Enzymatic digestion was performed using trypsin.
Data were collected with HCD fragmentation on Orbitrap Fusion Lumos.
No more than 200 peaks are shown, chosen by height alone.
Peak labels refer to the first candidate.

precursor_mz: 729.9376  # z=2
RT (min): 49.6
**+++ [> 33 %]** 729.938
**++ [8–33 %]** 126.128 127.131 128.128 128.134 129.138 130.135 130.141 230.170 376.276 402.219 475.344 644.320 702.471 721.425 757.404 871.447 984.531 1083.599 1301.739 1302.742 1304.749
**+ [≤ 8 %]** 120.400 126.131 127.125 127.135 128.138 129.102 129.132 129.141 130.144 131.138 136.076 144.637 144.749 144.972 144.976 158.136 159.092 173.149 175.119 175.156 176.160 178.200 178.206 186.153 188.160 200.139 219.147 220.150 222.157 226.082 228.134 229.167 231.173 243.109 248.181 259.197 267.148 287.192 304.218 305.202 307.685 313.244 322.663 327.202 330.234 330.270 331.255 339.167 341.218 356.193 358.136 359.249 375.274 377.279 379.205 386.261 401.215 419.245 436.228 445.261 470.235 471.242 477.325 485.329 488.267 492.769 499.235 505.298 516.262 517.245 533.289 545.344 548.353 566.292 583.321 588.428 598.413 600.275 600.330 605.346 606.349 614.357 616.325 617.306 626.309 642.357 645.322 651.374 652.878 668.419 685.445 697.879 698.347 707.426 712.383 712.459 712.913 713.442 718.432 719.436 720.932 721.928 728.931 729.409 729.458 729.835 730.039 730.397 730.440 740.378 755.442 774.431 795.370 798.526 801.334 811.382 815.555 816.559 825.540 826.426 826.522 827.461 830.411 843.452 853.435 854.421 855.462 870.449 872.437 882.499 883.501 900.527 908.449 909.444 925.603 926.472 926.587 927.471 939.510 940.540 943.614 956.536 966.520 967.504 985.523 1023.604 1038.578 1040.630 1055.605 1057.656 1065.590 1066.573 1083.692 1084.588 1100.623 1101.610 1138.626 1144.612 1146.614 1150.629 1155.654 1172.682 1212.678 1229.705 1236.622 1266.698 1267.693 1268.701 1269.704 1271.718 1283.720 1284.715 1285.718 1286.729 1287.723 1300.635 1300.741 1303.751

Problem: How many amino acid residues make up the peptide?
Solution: 9 amino acid residues.

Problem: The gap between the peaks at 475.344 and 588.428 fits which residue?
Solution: The step is 113.084; leucine or isoleucine (L/I) has residue mass 113.084 and matches it.

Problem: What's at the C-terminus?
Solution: Lysine (K).

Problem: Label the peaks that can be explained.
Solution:
ion	m/z
y1	376.276
y2	475.344
y3	588.428
y4	702.471
y5	815.555
y6	943.614
y7	1057.656
y8	1172.682
b1	287.192
b2	402.219
b3	516.262
b4	644.320
b5	757.404
b6	871.447
b7	984.531
b8	1083.599
y1-NH3	359.249
y4-NH3	685.445
y5-NH3	798.526
y6-NH3	926.587
y7-NH3	1040.630
y8-NH3	1155.654
b3-NH3	499.235
b4-H2O	626.309
b5-NH3	740.378
b6-H2O	853.435
b6-NH3	854.421
b7-H2O	966.520
b7-NH3	967.504
b8-H2O	1065.590
b8-NH3	1066.573
a1	259.197
a3	488.267
a4	616.325
a5	729.409
a6	843.452
a7	956.536
a8	1055.605
precursor-H2O²⁺	720.932
precursor-NH3²⁺	721.425
precursor²⁺	729.938
LN-CO internal	200.139
LN internal	228.134
NQ internal	243.109
NLV internal	327.202
LNL internal	341.218
NQL internal	356.193
DNQ internal	358.136
NQLN internal	470.235
tag ion	230.170
tag reporter	126.128
tag reporter	126.131
tag reporter	127.125
tag reporter	127.131
tag reporter	127.135
tag reporter	128.128
tag reporter	128.134
tag reporter	128.138
tag reporter	129.132
tag reporter	129.138
tag reporter	129.141
tag reporter	130.135
tag reporter	130.141
tag reporter	130.144
tag reporter	131.138
tag ion isotope	231.173
y1 isotope	377.279
b4 isotope	645.322
precursor-NH3²⁺ isotope	721.928
precursor²⁺ isotope	730.440
y5 isotope	816.559

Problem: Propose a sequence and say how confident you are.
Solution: (+229.16)-GDNQLNLVK(+229.16)
Chance of being right: 0.99

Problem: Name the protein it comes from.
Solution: Isoleucine--tRNA ligase, cytoplasmic (Iars1, Q8BU30), residues 1105 to 1113.

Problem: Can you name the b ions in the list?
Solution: b1, b2, b3, b4, b5, b6, b7 and b8.

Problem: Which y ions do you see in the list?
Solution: y1, y2, y3, y4, y5, y6, y7 and y8.

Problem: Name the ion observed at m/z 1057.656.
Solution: The signal at m/z 1057.656 corresponds to y7, namely the last 7 residues (NQLNLVK), charge 1+.